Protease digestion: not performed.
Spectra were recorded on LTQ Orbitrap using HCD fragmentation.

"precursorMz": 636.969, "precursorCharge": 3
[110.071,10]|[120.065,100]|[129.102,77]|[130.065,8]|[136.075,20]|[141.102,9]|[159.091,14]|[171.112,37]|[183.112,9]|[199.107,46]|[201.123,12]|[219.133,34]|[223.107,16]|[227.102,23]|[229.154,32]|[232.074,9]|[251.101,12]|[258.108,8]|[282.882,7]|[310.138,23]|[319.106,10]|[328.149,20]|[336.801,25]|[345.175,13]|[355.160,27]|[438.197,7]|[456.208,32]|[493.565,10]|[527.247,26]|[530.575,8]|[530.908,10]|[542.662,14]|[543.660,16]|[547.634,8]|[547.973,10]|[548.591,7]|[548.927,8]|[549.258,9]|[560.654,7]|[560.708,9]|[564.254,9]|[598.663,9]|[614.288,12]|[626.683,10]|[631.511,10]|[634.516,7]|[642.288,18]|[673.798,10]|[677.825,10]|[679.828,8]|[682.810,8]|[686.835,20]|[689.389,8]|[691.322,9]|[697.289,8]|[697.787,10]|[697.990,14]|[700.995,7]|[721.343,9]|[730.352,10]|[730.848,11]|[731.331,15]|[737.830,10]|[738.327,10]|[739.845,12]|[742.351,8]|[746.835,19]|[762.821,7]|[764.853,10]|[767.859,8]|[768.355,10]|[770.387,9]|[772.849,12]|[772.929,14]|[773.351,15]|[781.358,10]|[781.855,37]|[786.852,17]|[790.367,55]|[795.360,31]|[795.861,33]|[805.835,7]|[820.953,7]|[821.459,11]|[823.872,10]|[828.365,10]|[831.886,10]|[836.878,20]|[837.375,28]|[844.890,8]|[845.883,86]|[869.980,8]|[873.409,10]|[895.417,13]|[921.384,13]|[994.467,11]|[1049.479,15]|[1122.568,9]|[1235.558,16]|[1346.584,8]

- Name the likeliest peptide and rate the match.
  TPEQWKSHKSYSCQVT, 0.99

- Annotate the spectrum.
  120.065 [y1]; 219.133 [y2]; 199.107 [b2]; 328.149 [b3]; 456.208 [b4]; 642.288 [b5]; 770.387 [b6]; 994.467 [b8]; 1122.568 [b9]; 686.835 [b11++]; 730.352 [b12++]; 781.855 [b13++]; 845.883 [b14++]; 895.417 [b15++]; 201.123 [y2-H2O]; 310.138 [b3-H2O]; 438.197 [b4-H2O]; 677.825 [b11-H2O++]; 721.343 [b12-H2O++]; 772.849 [b13-H2O++]; 836.878 [b14-H2O++]; 837.375 [b14-NH3++]; 171.112 [a2]; 614.288 [a5]; 223.107 [int SY-CO]; 227.102 [int PE]; 232.074 [int CQ]; 251.101 [int SY]; 258.108 [int EQ]; 319.106 [int SCQ]; 355.160 [int PEQ]; 110.071 [immonium H]; 136.075 [immonium Y]; 159.091 [immonium W]; 730.848 [b12++ M+1]; 773.351 [b13-H2O++ M+1]